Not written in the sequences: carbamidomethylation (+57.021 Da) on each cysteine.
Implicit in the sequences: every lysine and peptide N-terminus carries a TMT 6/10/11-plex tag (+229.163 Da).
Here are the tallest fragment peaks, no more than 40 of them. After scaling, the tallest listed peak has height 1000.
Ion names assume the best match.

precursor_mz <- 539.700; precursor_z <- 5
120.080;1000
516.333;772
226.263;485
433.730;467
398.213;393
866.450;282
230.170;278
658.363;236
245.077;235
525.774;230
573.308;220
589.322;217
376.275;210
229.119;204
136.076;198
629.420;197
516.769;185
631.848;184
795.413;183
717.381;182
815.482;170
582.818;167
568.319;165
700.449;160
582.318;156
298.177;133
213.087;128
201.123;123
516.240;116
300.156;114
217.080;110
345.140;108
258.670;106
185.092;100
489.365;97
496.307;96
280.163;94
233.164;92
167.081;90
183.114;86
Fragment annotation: 376.275 [y1 +K]; 516.333 [y3 +GT(-18.01)]; 258.670 [y3^2+]; 629.420 [y4 +I]; 700.449 [y5 +A]; 815.482 [y6 +D]; 658.363 [b4]; 795.413 [b5 +H]; 398.213 [b5^2+]; 866.450 [b6 +A]; 433.730 [b6^2+]; 525.774 [b8^2+ +PS]; 582.318 [b9^2+ +I]; 631.848 [b10^2+ +V]; 516.769 [b8-H2O^2+]; 573.308 [b9-H2O^2+]; 167.081 [internal PS-H2O]; 183.114 [internal SI-H2O]; 185.092 [internal PS]; 201.123 [internal SI]; 217.080 [internal DE-CO]; 229.119 [internal ID]; 245.077 [internal DE]; 280.163 [internal PSI-H2O]; 298.177 [internal PSI]; 300.156 [internal IDA]; 120.080 [immonium F]; 230.170 [whole tag]; 582.818 [b9^2+ iso1]
Peptide: VAEEHAPSIVFIDEIDAIGT(-18.01)K - high
Modifications: dehydration on T20
Elemental formula: C117[13C]8H198N26[15N]2O37
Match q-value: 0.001
Protein: 26S proteasome regulatory subunit 4 (PSMC1, P62191)
Location: 273-293
Species: Homo sapiens
Order not shown by the fragments: V1-E4, P7-S8, F11-I15, G19-T20

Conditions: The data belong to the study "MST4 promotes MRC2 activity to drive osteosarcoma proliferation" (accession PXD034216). Taxon: Homo sapiens. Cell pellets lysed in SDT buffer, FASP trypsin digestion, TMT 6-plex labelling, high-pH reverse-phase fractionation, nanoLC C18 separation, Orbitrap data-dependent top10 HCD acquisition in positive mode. The proteins had been digested by trypsin. The instrument was Orbitrap Fusion, and the fragmentation method was HCD.